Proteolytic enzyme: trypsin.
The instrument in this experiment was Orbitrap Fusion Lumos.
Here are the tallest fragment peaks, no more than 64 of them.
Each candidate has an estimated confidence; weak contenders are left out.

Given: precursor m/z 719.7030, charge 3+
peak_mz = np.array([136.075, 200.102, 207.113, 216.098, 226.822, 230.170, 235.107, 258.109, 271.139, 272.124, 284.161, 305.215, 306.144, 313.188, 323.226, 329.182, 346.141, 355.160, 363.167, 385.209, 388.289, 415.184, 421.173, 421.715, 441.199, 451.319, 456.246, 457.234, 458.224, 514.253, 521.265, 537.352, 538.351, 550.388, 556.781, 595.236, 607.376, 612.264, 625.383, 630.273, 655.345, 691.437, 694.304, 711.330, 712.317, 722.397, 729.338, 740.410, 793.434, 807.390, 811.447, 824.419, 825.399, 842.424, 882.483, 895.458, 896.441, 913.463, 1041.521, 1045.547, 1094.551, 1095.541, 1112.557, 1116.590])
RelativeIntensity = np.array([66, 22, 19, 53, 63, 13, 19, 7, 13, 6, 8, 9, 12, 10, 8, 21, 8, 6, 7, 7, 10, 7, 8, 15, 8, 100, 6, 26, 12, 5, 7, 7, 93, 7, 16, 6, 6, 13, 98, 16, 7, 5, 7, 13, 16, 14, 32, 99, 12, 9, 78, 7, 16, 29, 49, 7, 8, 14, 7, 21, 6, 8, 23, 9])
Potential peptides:
1. TNLEGDVLAQAYAADSSK[TMTpro] (firm, 99%)
PTMs: a TMTpro tag on K18 | Chemical formula: C86[13C]7H150N22[15N]2O34 | Error: -2.3 ppm | Matched intensity: 82% | Bonds covered: 15 of 17 | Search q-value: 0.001 | Protein's organism: Bdellovibrio bacteriovorus
Peak annotations: 136.075 -> imm Y, 200.102 -> internal AQ, 207.113 -> internal AY-CO, 216.098 -> b2, 235.107 -> internal AY, 258.109 -> internal AAD, 271.139 -> internal AQA, 272.124 -> internal GDV, 305.215 -> cleaved tag, 306.144 -> internal AYA, 313.188 -> internal LAQ, 329.182 -> b3, 363.167 -> internal QAY, 385.209 -> internal GDVL, 415.184 -> internal LEGD, 421.173 -> internal YAAD, 441.199 -> b4-NH3, 451.319 -> y1, 458.224 -> b4, 538.351 -> y2, 607.376 -> y3-H2O, 612.264 -> b6-H2O, 625.383 -> y3, 630.273 -> b6, 711.330 -> b7-H2O, 712.317 -> b7-NH3, 722.397 -> y4-H2O, 729.338 -> b7, 740.410 -> y4, 793.434 -> y5-H2O, 811.447 -> y5, 824.419 -> b8-H2O, 825.399 -> b8-NH3, 842.424 -> b8, 882.483 -> y6, 895.458 -> b9-H2O, 896.441 -> b9-NH3, 913.463 -> b9, 1041.521 -> b10, 1045.547 -> y7, 1094.551 -> b11-H2O, 1112.557 -> b11, 1116.590 -> y8